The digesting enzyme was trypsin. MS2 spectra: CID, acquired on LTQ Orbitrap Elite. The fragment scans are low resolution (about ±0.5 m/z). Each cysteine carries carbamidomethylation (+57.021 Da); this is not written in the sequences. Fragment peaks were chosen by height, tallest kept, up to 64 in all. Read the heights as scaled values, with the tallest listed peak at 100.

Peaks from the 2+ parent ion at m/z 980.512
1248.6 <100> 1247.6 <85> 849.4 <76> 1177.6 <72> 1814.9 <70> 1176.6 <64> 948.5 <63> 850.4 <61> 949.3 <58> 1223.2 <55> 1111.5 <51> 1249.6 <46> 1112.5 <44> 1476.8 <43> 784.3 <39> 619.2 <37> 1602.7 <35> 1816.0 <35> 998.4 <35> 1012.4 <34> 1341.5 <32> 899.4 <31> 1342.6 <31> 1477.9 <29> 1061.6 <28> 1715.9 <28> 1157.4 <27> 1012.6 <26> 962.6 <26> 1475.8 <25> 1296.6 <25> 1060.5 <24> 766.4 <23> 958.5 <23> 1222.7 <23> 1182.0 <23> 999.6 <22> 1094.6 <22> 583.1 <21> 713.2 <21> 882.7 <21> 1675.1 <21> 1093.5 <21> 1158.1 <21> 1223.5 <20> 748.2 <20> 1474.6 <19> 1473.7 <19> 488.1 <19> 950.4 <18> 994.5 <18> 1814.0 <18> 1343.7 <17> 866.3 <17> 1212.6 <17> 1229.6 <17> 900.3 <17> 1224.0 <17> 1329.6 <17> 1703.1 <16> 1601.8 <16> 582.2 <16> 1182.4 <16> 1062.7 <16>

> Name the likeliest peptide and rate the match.
* EELIDIADLVTEMELVK (confidence 99%)

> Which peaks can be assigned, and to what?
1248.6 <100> [n/a] 1247.6 <85> [y11] 849.4 <76> [y7] 1177.6 <72> [n/a] 1814.9 <70> [n/a] 1176.6 <64> [y10] 948.5 <63> [y8] 850.4 <61> [n/a] 949.3 <58> [n/a] 1223.2 <55> [n/a] 1111.5 <51> [b10] 1249.6 <46> [n/a] 1112.5 <44> [b10 13C] 1476.8 <43> [n/a] 784.3 <39> [b7] 619.2 <37> [y5] 1602.7 <35> [n/a] 1816.0 <35> [n/a] 998.4 <35> [n/a] 1012.4 <34> [b9] 1341.5 <32> [b12] 899.4 <31> [b8] 1342.6 <31> [b12 13C] 1477.9 <29> [n/a] 1061.6 <28> [y9] 1715.9 <28> [n/a] 1157.4 <27> [n/a] 1012.6 <26> [n/a] 962.6 <26> [n/a] 1475.8 <25> [y13] 1296.6 <25> [n/a] 1060.5 <24> [n/a] 766.4 <23> [b7-H2O] 958.5 <23> [n/a] 1222.7 <23> [n/a] 1182.0 <23> [n/a] 999.6 <22> [n/a] 1094.6 <22> [n/a] 583.1 <21> [n/a] 713.2 <21> [b6] 882.7 <21> [n/a] 1675.1 <21> [n/a] 1093.5 <21> [b10-H2O] 1158.1 <21> [n/a] 1223.5 <20> [n/a] 748.2 <20> [y6] 1474.6 <19> [n/a] 1473.7 <19> [n/a] 488.1 <19> [y4] 950.4 <18> [n/a] 994.5 <18> [b9-H2O] 1814.0 <18> [b16 or y16-NH3] 1343.7 <17> [n/a] 866.3 <17> [n/a] 1212.6 <17> [b11] 1229.6 <17> [y11-H2O] 900.3 <17> [b8 13C] 1224.0 <17> [n/a] 1329.6 <17> [n/a] 1703.1 <16> [n/a] 1601.8 <16> [b14] 582.2 <16> [b5-H2O] 1182.4 <16> [n/a] 1062.7 <16> [y9 13C]

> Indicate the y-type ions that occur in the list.
y4, y5, y6, y7, y8, y9, y10, y11 and y13.

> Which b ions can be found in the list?
b6, b7, b8, b9, b10, b11, b12 and b14.